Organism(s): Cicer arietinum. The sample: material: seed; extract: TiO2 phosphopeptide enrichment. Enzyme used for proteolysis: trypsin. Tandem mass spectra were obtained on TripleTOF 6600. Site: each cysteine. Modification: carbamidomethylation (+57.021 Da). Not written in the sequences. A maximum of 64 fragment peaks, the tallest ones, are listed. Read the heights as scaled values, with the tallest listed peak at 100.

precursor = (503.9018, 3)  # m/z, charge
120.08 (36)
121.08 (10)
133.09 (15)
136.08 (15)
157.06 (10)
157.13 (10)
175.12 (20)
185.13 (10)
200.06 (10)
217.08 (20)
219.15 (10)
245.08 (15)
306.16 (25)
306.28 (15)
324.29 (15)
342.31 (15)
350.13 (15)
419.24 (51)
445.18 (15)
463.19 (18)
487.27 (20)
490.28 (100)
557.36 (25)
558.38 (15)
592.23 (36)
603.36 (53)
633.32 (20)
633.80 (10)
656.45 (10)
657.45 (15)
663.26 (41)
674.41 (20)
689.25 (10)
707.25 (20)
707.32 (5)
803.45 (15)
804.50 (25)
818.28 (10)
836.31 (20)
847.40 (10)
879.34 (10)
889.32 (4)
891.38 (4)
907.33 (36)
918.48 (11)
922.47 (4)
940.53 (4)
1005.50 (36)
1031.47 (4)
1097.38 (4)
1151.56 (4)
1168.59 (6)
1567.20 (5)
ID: DEPYSDEAIALMR
Probability correct: 99%
Calculated monoisotopic mass: 1508.6817 Da | Intensity explained: 61% | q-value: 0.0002 | Protein's organism: Cicer arietinum | Residues the ladder does not order: D1-E2
Peak assignments:
490.28,y4+
603.36,y5+
419.24,y3+
907.33,b8+
592.23,b5+
1005.50,y9+
306.16,y2+
175.12,y1+
217.08,a2+
633.32,y11++
674.41,y6+
707.25,b6+
836.31,b7+
463.19,int PYSD
136.08,immonium Y
245.08,b2+
803.45,y7+
918.48,y8+
185.13,int AI
689.25,b6-H2O+
818.28,b7-H2O+
879.34,a8+
1168.59,y10+
889.32,b8-H2O+
1151.56,y10-NH3+